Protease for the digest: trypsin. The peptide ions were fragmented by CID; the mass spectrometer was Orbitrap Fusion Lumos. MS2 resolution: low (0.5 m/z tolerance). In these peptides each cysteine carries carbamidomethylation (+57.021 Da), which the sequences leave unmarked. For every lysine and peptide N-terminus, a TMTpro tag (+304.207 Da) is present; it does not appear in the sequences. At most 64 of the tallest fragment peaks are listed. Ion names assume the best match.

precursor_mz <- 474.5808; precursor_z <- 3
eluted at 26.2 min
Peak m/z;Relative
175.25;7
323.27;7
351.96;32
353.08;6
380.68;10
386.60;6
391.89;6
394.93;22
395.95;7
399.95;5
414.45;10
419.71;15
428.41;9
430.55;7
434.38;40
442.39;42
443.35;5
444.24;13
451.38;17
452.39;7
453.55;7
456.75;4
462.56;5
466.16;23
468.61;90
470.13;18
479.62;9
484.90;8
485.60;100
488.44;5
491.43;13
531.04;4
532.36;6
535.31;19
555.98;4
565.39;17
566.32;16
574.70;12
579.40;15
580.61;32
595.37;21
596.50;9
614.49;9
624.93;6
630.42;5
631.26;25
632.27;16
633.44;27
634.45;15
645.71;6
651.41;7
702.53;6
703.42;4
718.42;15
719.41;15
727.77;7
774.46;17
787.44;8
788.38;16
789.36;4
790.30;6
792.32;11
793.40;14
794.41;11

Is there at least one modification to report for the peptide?
The answer is no.

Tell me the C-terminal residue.
That is arginine (R).

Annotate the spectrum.
468.61 [precursor-H2O(3+)], 466.16 [y7(2+)], 394.93 [b4(2+)], 535.31 [y4], 788.38 [b4], 444.24 [b5(2+)], 491.43 [b2], 574.70 [b7(2+)], 175.25 [y1], 651.41 [b3], 531.04 [y8(2+)], 789.36 [b4 isotope]

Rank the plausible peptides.
GECHVNFVR - 0.99

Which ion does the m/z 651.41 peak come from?
The signal at m/z 651.41 corresponds to b3, namely the first 3 residues (GEC), charge 1+.

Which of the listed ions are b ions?
b2, b3, b4, b5 and b7.

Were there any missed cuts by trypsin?
No missed sites.